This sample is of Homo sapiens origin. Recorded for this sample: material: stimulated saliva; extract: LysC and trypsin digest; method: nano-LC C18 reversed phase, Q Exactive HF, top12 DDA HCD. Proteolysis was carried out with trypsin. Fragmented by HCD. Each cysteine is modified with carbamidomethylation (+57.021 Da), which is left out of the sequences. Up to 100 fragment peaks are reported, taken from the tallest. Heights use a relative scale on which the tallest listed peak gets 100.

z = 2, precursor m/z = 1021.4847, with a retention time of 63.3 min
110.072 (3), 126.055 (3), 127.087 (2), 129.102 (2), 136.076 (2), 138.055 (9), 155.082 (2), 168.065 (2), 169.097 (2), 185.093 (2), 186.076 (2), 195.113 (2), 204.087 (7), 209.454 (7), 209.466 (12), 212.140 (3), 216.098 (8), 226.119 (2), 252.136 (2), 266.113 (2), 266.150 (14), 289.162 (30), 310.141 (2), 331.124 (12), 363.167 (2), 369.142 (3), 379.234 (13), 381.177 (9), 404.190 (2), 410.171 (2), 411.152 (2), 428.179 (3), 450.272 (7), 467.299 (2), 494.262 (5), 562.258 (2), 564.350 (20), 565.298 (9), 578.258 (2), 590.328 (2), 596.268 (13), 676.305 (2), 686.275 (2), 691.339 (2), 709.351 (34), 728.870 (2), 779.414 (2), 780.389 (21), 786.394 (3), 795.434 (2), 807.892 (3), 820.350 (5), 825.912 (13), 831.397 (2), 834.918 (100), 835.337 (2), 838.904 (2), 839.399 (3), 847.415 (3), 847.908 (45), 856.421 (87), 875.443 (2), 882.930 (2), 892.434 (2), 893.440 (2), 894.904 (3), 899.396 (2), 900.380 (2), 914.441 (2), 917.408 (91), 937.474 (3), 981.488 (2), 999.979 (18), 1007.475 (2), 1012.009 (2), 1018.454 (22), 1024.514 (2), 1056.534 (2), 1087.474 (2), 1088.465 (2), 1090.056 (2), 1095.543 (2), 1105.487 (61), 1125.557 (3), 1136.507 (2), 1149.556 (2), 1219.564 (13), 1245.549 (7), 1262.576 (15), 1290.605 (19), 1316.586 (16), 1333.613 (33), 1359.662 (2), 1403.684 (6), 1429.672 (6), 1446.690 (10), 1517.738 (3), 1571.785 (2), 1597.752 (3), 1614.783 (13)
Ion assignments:
289.162,y_3
404.190,y_4
562.258,y_6
676.305,y_7
820.350,y_9
917.408,y_10
1018.454,y_11
1105.487,y_12
1262.576,y_13
1333.613,y_14
1446.690,y_15
1517.738,y_16
1614.783,y_17
807.892,y_17++
856.421,y_18++
216.098,b_2
331.124,b_3
428.179,b_4
596.268,b_6
709.351,b_7
780.389,b_8
937.474,b_9
1024.514,b_10
1125.557,b_11
899.396,y_10-H2O
900.380,y_10-NH3
1087.474,y_12-H2O
1088.465,y_12-NH3
1245.549,y_13-NH3
1316.586,y_14-NH3
1429.672,y_15-NH3
1597.752,y_17-NH3
847.415,y_18-H2O++
847.908,y_18-NH3++
410.171,b_4-H2O
411.152,b_4-NH3
578.258,b_6-H2O
691.339,b_7-H2O
1007.475,b_10-NH3
127.087,internal PG-CO
155.082,internal PG
169.097,internal PA
195.113,internal PP
266.150,internal PPA
310.141,internal DPP
379.234,internal PPAL
381.177,internal DPPA
450.272,internal PPALA
Putative peptide: SQDPPALAR[+0.9840]STPGSNSADGGR
Reliability: confident, 99%
Runners-up: n/a
Modified residues: citrullination on R9
Backbone bonds with an ion: 15 of 20
Protein match: Zinc finger protein 185 (ZNF185, O15231)
Residues: 231-251
Observed mass: 2040.955 Da
Order not fixed by the main ion series: S1-Q2, G13-S14, S16-A17, G19-R21